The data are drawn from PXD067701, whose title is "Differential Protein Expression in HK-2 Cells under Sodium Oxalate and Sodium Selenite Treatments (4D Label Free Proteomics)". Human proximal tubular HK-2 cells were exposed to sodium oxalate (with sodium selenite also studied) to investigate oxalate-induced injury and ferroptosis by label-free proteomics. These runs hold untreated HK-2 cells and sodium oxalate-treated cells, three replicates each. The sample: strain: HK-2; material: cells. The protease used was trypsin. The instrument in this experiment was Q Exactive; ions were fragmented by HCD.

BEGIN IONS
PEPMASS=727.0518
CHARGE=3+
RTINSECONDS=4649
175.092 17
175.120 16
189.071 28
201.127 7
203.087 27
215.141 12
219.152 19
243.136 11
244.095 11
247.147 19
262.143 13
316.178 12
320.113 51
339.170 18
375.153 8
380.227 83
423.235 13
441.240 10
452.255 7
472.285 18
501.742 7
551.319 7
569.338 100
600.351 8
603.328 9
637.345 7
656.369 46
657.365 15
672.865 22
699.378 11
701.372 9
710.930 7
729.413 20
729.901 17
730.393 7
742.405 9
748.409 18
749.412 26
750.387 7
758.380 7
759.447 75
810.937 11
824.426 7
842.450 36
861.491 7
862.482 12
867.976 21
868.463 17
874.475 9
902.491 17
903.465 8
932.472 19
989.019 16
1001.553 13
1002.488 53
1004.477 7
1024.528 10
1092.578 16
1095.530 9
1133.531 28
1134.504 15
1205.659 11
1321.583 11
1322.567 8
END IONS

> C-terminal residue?
Arginine (R).

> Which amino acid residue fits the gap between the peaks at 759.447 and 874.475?
The observed gap, 115.028, agrees with the residue mass of aspartate (D), 115.027.

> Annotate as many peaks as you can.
{"175.120": "y1 +R", "759.447": "y6", "380.227": "y6^2", "874.475": "y7 +D", "637.345": "y11^2", "672.865": "y12^2 +A", "729.413": "y13^2 +L", "810.937": "y14^2 +Y", "867.976": "y15^2 +N", "932.472": "y16^2 +E", "989.019": "y17^2 +L", "1024.528": "y18^2 +A", "203.087": "b2 +MA", "742.405": "y6-NH3", "175.092": "a2"}

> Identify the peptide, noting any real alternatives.
MALENYLAALQSDPPRPHR
Confidence: 0.99